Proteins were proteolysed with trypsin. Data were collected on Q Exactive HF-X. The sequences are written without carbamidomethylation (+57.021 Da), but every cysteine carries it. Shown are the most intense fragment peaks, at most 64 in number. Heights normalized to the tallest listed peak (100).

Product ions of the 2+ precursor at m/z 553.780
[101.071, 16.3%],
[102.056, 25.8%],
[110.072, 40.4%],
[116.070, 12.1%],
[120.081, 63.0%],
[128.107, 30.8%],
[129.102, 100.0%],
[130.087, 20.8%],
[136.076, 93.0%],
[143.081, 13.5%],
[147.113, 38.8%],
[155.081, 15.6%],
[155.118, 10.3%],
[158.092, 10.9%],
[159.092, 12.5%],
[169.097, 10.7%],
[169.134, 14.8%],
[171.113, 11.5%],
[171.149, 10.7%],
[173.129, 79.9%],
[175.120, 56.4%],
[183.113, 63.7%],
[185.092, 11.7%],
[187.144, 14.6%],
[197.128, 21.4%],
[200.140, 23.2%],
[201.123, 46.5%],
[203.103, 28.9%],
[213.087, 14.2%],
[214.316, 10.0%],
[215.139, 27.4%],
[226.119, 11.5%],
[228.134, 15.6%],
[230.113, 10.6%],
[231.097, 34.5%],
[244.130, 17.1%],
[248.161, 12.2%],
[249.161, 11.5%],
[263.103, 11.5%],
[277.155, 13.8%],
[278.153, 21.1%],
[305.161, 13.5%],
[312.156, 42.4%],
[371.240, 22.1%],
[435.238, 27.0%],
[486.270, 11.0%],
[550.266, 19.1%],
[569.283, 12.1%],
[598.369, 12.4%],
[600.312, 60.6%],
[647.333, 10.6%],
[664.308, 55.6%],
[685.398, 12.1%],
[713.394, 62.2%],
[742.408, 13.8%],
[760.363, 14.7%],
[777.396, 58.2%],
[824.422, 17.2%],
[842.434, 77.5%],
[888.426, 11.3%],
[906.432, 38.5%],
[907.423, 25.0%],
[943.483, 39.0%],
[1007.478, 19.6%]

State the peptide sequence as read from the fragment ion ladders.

Precursor m/z 553.780, charge 2+, neutral mass 1105.545 Da.

Starting from water plus a proton (19.018), the y series reads from the C-terminus:
y1 175.120: +156.102 = R
y3 435.238: +260.118 = a gap, perhaps L/I + M(+15.99), or P + Y
y4 550.266: +115.028 = D
y5 664.308: +114.042 = N
y6 777.396: +113.088 = L/I
y7 906.432: +129.036 = E
y8 1007.478: +101.046 = T
The whole peptide (MH+) lies 99.07 above the last y ion, matching V

Sequence with mass gaps: VTELND<gap 260.118>R. Any L could be I.

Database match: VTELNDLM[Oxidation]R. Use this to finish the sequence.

LM[Oxidation] accounts for the 260.118 gap (calc. 260.119).
Whole peptide: calculated 1105.544 Da, measured 1105.545.

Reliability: very high
Assigned peaks: [(173.13, "a2"), (842.43, "y7-64"), (183.11, "b2-18"), (713.39, "y6-64"), (600.31, "y5-64"), (777.40, "y6"), (175.12, "y1"), (664.31, "y5"), (201.12, "b2"), (312.16, "b3-18"), (943.48, "y8-64"), (906.43, "y7"), (435.24, "y3"), (102.06, "imm(E)"), (371.24, "y3-64"), (1007.48, "y8"), (550.27, "y4"), (760.36, "y6-17"), (888.43, "y7-18"), (486.27, "y4-64"), (158.09, "y1-17")]